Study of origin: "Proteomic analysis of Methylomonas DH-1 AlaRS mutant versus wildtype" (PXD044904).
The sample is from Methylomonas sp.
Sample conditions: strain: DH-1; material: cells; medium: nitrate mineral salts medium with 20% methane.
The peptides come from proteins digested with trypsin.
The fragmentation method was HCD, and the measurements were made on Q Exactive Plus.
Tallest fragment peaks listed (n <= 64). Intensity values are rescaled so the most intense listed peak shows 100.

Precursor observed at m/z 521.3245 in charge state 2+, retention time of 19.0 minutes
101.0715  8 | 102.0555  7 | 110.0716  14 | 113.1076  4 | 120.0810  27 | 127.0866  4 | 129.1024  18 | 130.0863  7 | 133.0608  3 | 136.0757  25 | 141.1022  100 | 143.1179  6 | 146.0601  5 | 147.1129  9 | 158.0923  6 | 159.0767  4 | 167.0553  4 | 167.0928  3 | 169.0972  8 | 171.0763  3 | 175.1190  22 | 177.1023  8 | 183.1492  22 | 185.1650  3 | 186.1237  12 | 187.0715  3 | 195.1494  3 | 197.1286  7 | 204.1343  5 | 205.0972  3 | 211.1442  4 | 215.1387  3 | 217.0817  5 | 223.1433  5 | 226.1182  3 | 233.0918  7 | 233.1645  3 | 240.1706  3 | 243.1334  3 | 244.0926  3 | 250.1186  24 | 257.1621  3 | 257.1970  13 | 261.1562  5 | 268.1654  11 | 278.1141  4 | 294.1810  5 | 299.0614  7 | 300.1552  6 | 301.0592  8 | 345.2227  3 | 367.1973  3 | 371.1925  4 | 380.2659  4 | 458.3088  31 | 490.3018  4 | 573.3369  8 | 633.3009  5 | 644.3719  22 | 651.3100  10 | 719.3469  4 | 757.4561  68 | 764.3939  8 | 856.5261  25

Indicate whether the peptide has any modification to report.
Yes. To be listed: carbamidomethylation on the N-terminus.

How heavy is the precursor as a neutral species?
Multiplying (m/z − 1.00728) by 2 gives a neutral mass of 1040.634 Da.

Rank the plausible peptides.
[Carbamidomethyl]-KVLADLAVR
Certainty: 85%
Could also be: none found

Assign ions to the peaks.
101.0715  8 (?) | 102.0555  7 (?) | 110.0716  14 (?) | 113.1076  4 (?) | 120.0810  27 (?) | 127.0866  4 (?) | 129.1024  18 (?) | 130.0863  7 (?) | 133.0608  3 (?) | 136.0757  25 (?) | 141.1022  100 (?) | 143.1179  6 (?) | 146.0601  5 (?) | 147.1129  9 (?) | 158.0923  6 (y1-NH3) | 159.0767  4 (?) | 167.0553  4 (?) | 167.0928  3 (?) | 169.0972  8 (?) | 171.0763  3 (?) | 175.1190  22 (y1) | 177.1023  8 (?) | 183.1492  22 (?) | 185.1650  3 (?) | 186.1237  12 (b1) | 187.0715  3 (?) | 195.1494  3 (?) | 197.1286  7 (?) | 204.1343  5 (?) | 205.0972  3 (?) | 211.1442  4 (?) | 215.1387  3 (?) | 217.0817  5 (?) | 223.1433  5 (?) | 226.1182  3 (?) | 233.0918  7 (?) | 233.1645  3 (?) | 240.1706  3 (?) | 243.1334  3 (?) | 244.0926  3 (?) | 250.1186  24 (?) | 257.1621  3 (y2-NH3) | 257.1970  13 (a2) | 261.1562  5 (?) | 268.1654  11 (b2-NH3) | 278.1141  4 (?) | 294.1810  5 (?) | 299.0614  7 (?) | 300.1552  6 (internal-LAD) | 301.0592  8 (?) | 345.2227  3 (y3) | 367.1973  3 (?) | 371.1925  4 (internal-ADLA) | 380.2659  4 (b3-H2O) | 458.3088  31 (y4) | 490.3018  4 (?) | 573.3369  8 (y5) | 633.3009  5 (?) | 644.3719  22 (y6) | 651.3100  10 (?) | 719.3469  4 (?) | 757.4561  68 (y7) | 764.3939  8 (?) | 856.5261  25 (y8)

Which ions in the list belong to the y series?
y1, y3, y4, y5, y6, y7 and y8.

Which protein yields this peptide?
Large ribosomal subunit protein bL20 (rplT, A0ABY2CQ57, Methylomonas methanica), residues 93 to 101 (shared; other genes: 1).

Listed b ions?
b1.

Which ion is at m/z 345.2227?
m/z: 345.2227 | Ion: y3 | Description: the last 3 residues (AVR), charge 1+